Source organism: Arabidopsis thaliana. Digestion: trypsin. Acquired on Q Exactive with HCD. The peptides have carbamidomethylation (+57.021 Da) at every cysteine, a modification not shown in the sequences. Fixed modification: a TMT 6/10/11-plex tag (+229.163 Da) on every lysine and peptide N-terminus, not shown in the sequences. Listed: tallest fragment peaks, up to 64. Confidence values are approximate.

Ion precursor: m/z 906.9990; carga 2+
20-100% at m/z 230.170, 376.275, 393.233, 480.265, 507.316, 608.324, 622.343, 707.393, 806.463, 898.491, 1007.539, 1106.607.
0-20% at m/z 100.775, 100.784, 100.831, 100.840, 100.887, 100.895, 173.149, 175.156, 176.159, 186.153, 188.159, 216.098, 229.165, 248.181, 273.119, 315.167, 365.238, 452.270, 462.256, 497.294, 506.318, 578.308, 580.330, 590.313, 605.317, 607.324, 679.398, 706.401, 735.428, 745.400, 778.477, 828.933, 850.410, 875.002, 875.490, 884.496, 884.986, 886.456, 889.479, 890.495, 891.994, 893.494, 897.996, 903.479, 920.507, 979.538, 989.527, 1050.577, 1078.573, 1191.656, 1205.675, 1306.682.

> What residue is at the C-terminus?
Lysine (K)

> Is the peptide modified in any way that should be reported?
None to report.

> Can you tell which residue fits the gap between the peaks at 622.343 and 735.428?
The gap equals 113.085 and corresponds to leucine or isoleucine (L/I), which has a residue mass of 113.084.

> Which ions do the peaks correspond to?
| m/z | ion |
|---|---|
| 376.275 | y1 |
| 507.316 | y2 |
| 622.343 | y3 |
| 735.428 | y4 |
| 920.507 | y6 |
| 1106.607 | y8 |
| 1205.675 | y9 |
| 393.233 | b1 |
| 480.265 | b2 |
| 608.324 | b3 |
| 707.393 | b4 |
| 806.463 | b5 |
| 893.494 | b6 |
| 1007.539 | b7 |
| 1078.573 | b8 |
| 1191.656 | b9 |
| 1306.682 | b10 |
| 605.317 | y3-17 |
| 903.479 | y6-17 |
| 462.256 | b2-18 |
| 590.313 | b3-18 |
| 875.490 | b6-18 |
| 989.527 | b7-18 |
| 365.238 | a1 |
| 452.270 | a2 |
| 580.330 | a3 |
| 679.398 | a4 |
| 979.538 | a7 |
| 1050.577 | a8 |
| 897.996 | prec-18^2 |
| 898.491 | prec-17^2 |
| 216.098 | int. SQ |
| 273.119 | int. SNA |
| 315.167 | int. SQV |
| 230.170 | intact tag |

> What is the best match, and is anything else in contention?
YSQVVSNALDMK
Match confidence: 0.99
Not ruled out: n/a

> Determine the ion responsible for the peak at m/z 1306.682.
The peak at m/z 1306.682 comes from b10, that is, the first 10 residues (YSQVVSNALD), charge 1+.

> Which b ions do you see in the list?
b1, b2, b3, b4, b5, b6, b7, b8, b9 and b10.